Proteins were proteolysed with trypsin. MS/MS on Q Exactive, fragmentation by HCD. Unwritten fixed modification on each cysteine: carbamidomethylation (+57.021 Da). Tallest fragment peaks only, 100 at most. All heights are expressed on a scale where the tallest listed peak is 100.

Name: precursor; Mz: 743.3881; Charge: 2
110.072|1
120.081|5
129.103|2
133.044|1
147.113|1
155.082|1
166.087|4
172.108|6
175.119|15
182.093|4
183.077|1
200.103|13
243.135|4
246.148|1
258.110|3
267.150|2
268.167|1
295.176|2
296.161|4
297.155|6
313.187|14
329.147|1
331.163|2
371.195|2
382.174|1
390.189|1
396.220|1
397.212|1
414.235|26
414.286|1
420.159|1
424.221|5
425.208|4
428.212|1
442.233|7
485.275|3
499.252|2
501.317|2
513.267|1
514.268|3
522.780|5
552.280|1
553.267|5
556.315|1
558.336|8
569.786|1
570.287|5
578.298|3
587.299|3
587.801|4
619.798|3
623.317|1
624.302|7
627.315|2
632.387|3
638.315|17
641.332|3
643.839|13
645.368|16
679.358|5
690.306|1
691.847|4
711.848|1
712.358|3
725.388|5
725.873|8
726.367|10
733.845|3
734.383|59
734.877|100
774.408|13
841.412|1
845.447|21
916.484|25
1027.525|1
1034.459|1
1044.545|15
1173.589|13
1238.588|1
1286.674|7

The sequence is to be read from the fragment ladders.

A neutral mass of 1484.762 Da follows from the precursor at m/z 743.3881 with charge 2+.

Beginning at water plus a proton (19.018), read the y ions from the C-terminus:
y1 175.119: +156.101 = R
y? 501.317: +326.198 = unidentified residues
y? 558.336: +57.019 = G
y? 645.368: +87.032 = S
y? 774.408: +129.040 = E
y? 845.447: +71.039 = A
y? 916.484: +71.037 = A
y? 1044.545: +128.061 = Q
y? 1173.589: +129.044 = E
y? 1286.674: +113.085 = L/I
Last y -> MH+ (whole peptide): 199.09 = a gap that may be A + Q (this step gives no order)

We read the b series from the N-terminus, starting from a proton (1.007):
b2 200.103: +199.096 = a gap that may be A + Q (this step gives no order)
b3 313.187: +113.084 = L/I
b4 442.233: +129.046 = E
b5 570.287: +128.054 = Q
b6 641.332: +71.045 = A
b7 712.358: +71.026 = A
b8 841.412: +129.054 = E

Sequence with mass gaps: {199.096}LEQAAESG{326.198}R. Read L as L or I.

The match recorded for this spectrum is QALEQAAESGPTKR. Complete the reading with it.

199.096 = QA (calculated 199.096)
326.198 = PTK (calculated 326.195)
Calculated mass 1484.758 Da; observed 1484.762 Da.

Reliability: confident
Fragment matches: 175.119: y1 | 501.317: y4 | 558.336: y5 | 645.368: y6 | 774.408: y7 | 845.447: y8 | 916.484: y9 | 1044.545: y10 | 522.780: y10++ | 1173.589: y11 | 587.299: y11++ | 1286.674: y12 | 643.839: y12++ | 679.358: y13++ | 200.103: b2 | 313.187: b3 | 442.233: b4 | 570.287: b5 | 641.332: b6 | 712.358: b7 | 841.412: b8 | 1027.525: y10-NH3 | 514.268: y10-NH3++ | 578.298: y11-H2O++ | 182.093: b2-H2O | 183.077: b2-NH3 | 295.176: b3-H2O | 296.161: b3-NH3 | 424.221: b4-H2O | 425.208: b4-NH3 | 552.280: b5-H2O | 553.267: b5-NH3 | 623.317: b6-H2O | 624.302: b6-NH3 | 172.108: a2 | 414.235: a4 | 734.383: parent-H2O++ | 734.877: parent-NH3++ | 155.082: internal-GP | 243.135: internal-LE | 258.110: internal-EQ | 329.147: internal-EQA | 371.195: internal-LEQ | 587.801: y11++ M+1